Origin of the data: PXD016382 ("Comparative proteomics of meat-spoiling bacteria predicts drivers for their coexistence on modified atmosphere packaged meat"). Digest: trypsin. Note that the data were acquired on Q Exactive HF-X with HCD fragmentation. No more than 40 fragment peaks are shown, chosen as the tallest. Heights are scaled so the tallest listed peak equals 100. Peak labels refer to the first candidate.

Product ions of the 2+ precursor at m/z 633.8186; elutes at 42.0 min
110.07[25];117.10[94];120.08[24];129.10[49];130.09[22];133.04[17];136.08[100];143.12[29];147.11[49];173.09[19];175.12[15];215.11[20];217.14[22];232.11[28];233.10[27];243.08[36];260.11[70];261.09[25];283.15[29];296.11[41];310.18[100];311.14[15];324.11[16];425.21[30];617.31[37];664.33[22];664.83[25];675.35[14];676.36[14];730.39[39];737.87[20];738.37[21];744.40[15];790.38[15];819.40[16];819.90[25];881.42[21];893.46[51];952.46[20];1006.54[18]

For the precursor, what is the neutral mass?
(m/z − 1.00728) × 2 = 1265.623 Da.

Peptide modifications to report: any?
The answer is no.

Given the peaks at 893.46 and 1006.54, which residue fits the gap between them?
With a residue mass of 113.08, leucine or isoleucine (L/I) matches the gap of 113.08.

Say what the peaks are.
175.12	y1 +R
617.31	y5
730.39	y6 +L
893.46	y7 +Y
1006.54	y8 +I
261.09	b2 +EM
243.08	b2-H2O
233.10	a2
136.08	imm. Y

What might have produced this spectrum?
EMIYLNQEAR
Match confidence: 0.99

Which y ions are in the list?
y1, y5, y6, y7 and y8.

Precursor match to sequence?
The error is +12.0 ppm relative to the theoretical m/z of 633.8110.

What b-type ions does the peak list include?
b2.

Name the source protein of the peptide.
GNAT family N-acetyltransferase (CKN69_04320, A0A4R9CJ47, Carnobacterium divergens), residues 241 to 250; number of other genes with the same peptide: 1.